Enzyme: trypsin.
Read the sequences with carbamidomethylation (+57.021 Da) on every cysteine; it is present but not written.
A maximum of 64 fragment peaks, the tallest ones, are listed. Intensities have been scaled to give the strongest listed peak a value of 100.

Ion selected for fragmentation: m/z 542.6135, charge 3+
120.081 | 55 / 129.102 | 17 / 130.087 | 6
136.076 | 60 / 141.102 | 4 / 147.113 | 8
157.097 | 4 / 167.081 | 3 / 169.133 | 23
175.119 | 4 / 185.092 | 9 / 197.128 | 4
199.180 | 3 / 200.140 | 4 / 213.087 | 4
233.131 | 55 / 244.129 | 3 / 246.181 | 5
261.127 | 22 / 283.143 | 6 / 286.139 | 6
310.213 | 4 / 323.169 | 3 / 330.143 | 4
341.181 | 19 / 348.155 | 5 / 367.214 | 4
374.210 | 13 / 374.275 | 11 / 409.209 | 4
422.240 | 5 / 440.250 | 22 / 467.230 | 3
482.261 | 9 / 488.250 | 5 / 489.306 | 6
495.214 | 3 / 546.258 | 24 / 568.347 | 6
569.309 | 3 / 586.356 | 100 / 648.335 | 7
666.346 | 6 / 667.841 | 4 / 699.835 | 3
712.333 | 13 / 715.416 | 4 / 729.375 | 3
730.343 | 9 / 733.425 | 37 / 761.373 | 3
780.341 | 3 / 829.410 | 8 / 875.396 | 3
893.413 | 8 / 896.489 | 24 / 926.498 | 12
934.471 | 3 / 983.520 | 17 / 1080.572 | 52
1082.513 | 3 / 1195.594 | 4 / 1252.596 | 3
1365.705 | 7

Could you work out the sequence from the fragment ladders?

With a charge of 3+, the precursor at m/z 542.6135 amounts to 1624.819 Da as a neutral molecule.

The y series goes from the C-terminus, and its starting value is water plus a proton (19.018):
y1 147.113: +128.095 = K
y2 246.181: +99.068 = V
y3 374.275: +128.094 = K
y4 489.306: +115.031 = D
y5 586.356: +97.050 = P
y6 733.425: +147.069 = F
y7 896.489: +163.064 = Y
y8 983.520: +87.031 = S
y9 1080.572: +97.052 = P
y10 1195.594: +115.022 = D
y12 1365.705: +170.111 = tentatively A + V, or G + L/I, order unknown
MH+ - last y ion: 260.12 = tentatively L/I + M(+15.99), or P + Y, order unknown

b series read N-terminus first; origin at a proton (1.007):
b2 261.127: +260.120 = tentatively L/I + M(+15.99), or P + Y, order unknown
b3 374.210: +113.083 = L/I
b5 546.258: +172.048 = tentatively D + G, order unknown
b7 730.343: +184.085 = tentatively P + S, order unknown
b8 893.413: +163.070 = Y

Joining the ladders at b 374.210 and y 1195.594: 57.03 = G

Sequence with mass gaps: [gap 260.120]LGDPSYFPDKVK. L is written for L/I.

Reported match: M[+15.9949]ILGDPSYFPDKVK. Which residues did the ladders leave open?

M[+15.9949]I weighs 260.119, for the gap of 260.120.
The peptide's calculated mass is 1624.817 Da.

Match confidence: confident, 99%
Peaks accounted for: 120.081 imm F | 129.102 y1-H2O | 130.087 y1-NH3 | 136.076 imm Y | 147.113 y1 | 157.097 internal PS-CO | 167.081 internal PS-H2O | 185.092 internal PS | 197.128 b2-CH4SO | 213.087 internal DP | 233.131 a2 | 244.129 internal DK | 246.181 y2 | 261.127 b2 | 286.139 internal LGD | 310.213 b3-CH4SO | 330.143 internal PSY-H2O | 341.181 internal PDK | 348.155 internal PSY | 367.214 y6++ | 374.210 b3 | 374.275 y3 | 440.250 internal PDKV | 482.261 b5-CH4SO | 488.250 internal FPDK | 489.306 y4 | 546.258 b5 | 568.347 y5-H2O | 586.356 y5 | 666.346 b7-CH4SO | 712.333 b7-H2O | 715.416 y6-H2O | 730.343 b7 | 733.425 y6 | 829.410 b8-CH4SO | 875.396 b8-H2O | 893.413 b8 | 896.489 y7 | 983.520 y8 | 1080.572 y9 | 1195.594 y10 | 1365.705 y12